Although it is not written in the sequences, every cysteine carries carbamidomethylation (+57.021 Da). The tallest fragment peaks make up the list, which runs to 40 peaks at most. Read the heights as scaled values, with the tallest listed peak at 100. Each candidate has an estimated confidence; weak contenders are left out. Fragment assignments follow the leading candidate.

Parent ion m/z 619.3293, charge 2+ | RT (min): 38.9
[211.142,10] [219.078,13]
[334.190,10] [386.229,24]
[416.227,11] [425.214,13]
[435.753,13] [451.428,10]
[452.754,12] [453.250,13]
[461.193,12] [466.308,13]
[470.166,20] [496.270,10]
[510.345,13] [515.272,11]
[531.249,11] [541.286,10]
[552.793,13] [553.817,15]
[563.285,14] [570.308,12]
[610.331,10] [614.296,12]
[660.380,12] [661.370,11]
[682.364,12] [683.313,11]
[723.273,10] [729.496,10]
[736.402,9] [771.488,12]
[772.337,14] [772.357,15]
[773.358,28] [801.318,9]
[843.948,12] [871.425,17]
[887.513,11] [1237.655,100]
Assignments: y7 (772.36), b2 +LP (211.14), b5 +AAI (466.31), b8²⁺ +APH (386.23), y6-H2O (683.31), precursor-H2O²⁺ (610.33), precursor (1237.66)
Hits:
1. LPAAIAPHVFSD - 0.40
2. another sequence or form - 0.60

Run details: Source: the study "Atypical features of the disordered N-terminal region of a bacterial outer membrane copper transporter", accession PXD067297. Species of origin: Caulobacter vibrioides NA1000. Caulobacter vibrioides strains with mutated or truncated PcoB (outer membrane copper transporter) and PcoA were compared by proteomics of periplasmic/outer membrane fractions. The study asks how the PcoB N-terminal domain affects PcoA and PcoB abundance and stability. Conditions of this sample: strain: NA1000; medium: PYE. For digestion, trypsin was used. The instrument in this experiment was timsTOF Pro.